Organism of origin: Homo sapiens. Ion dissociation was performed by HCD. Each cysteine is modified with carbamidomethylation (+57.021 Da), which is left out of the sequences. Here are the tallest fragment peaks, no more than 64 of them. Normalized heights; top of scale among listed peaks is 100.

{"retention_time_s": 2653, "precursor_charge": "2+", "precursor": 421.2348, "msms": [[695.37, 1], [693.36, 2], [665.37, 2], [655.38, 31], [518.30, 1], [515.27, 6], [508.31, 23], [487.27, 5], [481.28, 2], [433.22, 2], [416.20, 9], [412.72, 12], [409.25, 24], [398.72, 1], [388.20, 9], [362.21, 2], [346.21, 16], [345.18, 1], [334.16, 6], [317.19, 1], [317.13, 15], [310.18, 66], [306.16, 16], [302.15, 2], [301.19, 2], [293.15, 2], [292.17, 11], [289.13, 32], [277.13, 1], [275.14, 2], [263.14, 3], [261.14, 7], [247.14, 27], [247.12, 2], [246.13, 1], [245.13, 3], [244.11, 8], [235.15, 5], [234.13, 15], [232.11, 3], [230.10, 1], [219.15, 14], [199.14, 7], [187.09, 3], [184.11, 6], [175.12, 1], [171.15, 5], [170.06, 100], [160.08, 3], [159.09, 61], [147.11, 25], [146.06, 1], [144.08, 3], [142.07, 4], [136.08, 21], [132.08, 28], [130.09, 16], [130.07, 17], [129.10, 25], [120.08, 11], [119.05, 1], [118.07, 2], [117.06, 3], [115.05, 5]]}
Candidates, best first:
  WFVVYK [confident]
PTMs: none; Formula: C45H60N8O8; Calculated mass: 840.4534 Da; Precursor error: +1.9 ppm; Intensity explained: 58%; Backbone bonds with an ion: 5 of 5; Precursor neutral mass: 840.455 Da; Residues whose order the peaks leave open: none
Peaks accounted for:
m/z 120.08: immonium F
m/z 129.10: y1-H2O
m/z 130.09: y1-NH3
m/z 136.08: immonium Y
m/z 147.11: y1
m/z 159.09: immonium W
m/z 171.15: int VV-CO
m/z 199.14: int VV
m/z 219.15: int FV-CO
m/z 235.15: int VY-CO
m/z 247.14: int FV
m/z 263.14: int VY
m/z 292.17: y2-H2O
m/z 306.16: a2
m/z 310.18: y2
m/z 334.16: b2
m/z 346.21: int FVV
m/z 362.21: int VVY
m/z 409.25: y3
m/z 412.72: parent-NH3 2+
m/z 433.22: b3
m/z 508.31: y4
m/z 655.38: y5